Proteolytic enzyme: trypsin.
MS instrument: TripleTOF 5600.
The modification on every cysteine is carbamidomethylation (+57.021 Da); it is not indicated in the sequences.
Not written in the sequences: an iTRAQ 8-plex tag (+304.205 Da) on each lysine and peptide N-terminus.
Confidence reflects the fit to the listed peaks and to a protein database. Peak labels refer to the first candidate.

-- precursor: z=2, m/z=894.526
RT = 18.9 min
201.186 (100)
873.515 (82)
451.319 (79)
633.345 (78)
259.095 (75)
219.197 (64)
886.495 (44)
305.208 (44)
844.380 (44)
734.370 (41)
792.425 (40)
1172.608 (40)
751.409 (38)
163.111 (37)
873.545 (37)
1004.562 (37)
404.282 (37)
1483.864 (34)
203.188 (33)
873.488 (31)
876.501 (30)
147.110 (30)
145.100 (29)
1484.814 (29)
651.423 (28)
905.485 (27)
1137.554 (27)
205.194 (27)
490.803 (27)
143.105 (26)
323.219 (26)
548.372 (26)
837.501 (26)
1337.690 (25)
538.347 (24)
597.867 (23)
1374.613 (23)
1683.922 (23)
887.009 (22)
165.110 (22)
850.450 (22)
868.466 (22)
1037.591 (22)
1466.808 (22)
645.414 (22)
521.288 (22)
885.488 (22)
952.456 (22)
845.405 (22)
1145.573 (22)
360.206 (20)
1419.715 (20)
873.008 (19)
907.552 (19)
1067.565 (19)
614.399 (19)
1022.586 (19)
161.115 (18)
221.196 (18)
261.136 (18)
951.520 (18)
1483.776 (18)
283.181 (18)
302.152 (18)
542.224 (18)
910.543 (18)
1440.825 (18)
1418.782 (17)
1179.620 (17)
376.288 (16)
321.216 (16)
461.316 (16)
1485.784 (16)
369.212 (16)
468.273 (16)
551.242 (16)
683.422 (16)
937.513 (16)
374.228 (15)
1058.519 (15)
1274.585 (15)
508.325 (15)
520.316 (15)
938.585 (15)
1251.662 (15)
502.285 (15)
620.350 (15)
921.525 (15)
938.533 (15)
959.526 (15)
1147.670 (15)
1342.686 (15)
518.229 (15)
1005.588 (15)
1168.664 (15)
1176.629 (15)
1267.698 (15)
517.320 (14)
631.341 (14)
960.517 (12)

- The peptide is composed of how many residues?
  11 residues.

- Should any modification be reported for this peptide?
  No, nothing to report.

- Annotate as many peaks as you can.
  451.319 = y(1) +K, 538.347 = y(2) +S, 651.423 = y(3) +I, 837.501 = y(5) +AD, 938.533 = y(6) +T, 1168.664 = y(8) +MV, 1267.698 = y(9) +V, 521.288 = b(2) +SE, 620.350 = b(3) +V, 751.409 = b(4) +M, 850.450 = b(5) +V, 951.520 = b(6) +T, 1137.554 = b(8) +AD, 1337.690 = b(10) +IS, 921.525 = y(6)-NH3, 885.488 = prec-H2O(2+)

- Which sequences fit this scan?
  SEVMVTADISK - secure, 99%